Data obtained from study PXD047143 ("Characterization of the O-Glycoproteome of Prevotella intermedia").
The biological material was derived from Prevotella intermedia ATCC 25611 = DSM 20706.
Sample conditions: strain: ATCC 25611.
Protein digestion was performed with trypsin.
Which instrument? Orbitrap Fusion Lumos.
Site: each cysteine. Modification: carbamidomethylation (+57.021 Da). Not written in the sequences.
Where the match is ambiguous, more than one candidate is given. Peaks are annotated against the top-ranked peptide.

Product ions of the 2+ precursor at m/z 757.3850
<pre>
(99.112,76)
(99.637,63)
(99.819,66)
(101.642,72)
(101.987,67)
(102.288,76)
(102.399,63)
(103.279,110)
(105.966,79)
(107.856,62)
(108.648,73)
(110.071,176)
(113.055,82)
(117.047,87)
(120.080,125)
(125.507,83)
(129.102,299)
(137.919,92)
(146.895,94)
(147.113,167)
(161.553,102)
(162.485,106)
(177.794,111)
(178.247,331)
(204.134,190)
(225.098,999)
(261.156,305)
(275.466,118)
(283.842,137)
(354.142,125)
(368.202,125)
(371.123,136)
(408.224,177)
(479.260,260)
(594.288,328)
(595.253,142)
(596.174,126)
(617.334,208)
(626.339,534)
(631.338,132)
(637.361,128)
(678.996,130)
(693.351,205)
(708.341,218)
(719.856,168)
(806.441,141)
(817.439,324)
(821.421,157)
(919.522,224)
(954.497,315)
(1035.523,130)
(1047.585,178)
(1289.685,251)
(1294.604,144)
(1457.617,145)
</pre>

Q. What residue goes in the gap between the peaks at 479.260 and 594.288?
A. Here the gap is 115.028, a match for aspartate (D) with its residue mass of 115.027.

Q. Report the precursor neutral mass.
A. 1512.755 Da, from (m/z − 1.00728) × 2.

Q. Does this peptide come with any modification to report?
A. No modifications to list.

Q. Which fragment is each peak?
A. 147.113 y1; 261.156 y2; 408.224 y3; 479.260 y4; 594.288 y5; 693.351 y6; 806.441 y7; 919.522 y8; 1047.585 y9; 1289.685 y11; 225.098 b2; 595.253 b5; 708.341 b6; 821.421 b7; 1035.523 b9; 129.102 y1-H2O; 110.071 immonium H; 120.080 immonium F

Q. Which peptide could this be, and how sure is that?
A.
* SHNQQLLVDAFNK 90%

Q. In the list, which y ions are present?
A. y1, y2, y3, y4, y5, y6, y7, y8, y9 and y11.

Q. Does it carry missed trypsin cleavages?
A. No, none.

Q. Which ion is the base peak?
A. The peak at m/z 225.098 belongs to b2, i.e. the first 2 residues (SH), charge 1+.

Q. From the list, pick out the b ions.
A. b2, b5, b6, b7 and b9.